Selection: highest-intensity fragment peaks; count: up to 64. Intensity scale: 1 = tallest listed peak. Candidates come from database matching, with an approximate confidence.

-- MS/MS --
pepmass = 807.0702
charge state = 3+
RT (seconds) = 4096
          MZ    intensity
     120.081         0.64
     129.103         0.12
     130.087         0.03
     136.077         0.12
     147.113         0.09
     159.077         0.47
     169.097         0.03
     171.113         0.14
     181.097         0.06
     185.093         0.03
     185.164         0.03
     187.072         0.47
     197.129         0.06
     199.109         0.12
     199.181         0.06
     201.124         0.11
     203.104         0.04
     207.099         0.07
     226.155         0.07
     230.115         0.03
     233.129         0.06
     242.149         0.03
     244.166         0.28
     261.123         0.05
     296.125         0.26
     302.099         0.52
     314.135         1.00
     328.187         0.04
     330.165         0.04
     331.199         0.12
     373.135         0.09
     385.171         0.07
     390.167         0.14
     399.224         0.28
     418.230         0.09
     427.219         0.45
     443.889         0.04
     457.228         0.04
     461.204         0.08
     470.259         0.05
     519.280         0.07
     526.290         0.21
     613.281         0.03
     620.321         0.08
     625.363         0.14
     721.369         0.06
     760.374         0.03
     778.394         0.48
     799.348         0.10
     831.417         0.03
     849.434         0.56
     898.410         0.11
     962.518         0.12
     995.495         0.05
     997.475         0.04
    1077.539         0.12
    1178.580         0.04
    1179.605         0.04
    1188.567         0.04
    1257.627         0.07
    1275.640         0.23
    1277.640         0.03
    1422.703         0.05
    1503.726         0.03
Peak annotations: imm F at 120.081; y1-18 at 129.103; y1-17 at 130.087; y1 at 147.113; a2 at 159.077; internal AP at 169.097; internal PT-28 at 171.113; internal PT-18 at 181.097; internal SP at 185.093; b2 at 187.072; internal PT at 199.109; internal TT at 203.104; y2-18 at 226.155; internal AGT at 230.115; internal IAG at 242.149; y2 at 244.166; internal PTD-18 at 296.125; b3 at 302.099; internal PTD at 314.135; internal DIV at 328.187; internal TDI at 330.165; y3 at 331.199; b4 at 373.135; internal DAPT at 385.171; y4 at 418.230; internal PTDI at 427.219; internal FPTD at 461.204; y5 at 519.280; internal PTDIV at 526.290; y6 at 620.321; y7 at 721.369; y8-18 at 760.374; y8 at 778.394; b8 at 799.348; y9-18 at 831.417; y9 at 849.434; b9 at 898.410; y10 at 962.518; b10 at 997.475; y11 at 1077.539; y12 at 1178.580; y13-18 at 1257.627; y13 at 1275.640; y14 at 1422.703
Proposed sequence: DADAPTDIVVFPTDIAGTTTSSPK (firm)
Mods: none | Chemical formula: C105H167N25O40 | Calculated mass: 2418.1802 Da | Error: +3.5 ppm | Measured neutral mass: 2418.189 Da | Residues the ladder does not order: D1-A2, P5-I8

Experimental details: The sample: material: cell pellet. Cleaved with trypsin. Run on Q Exactive.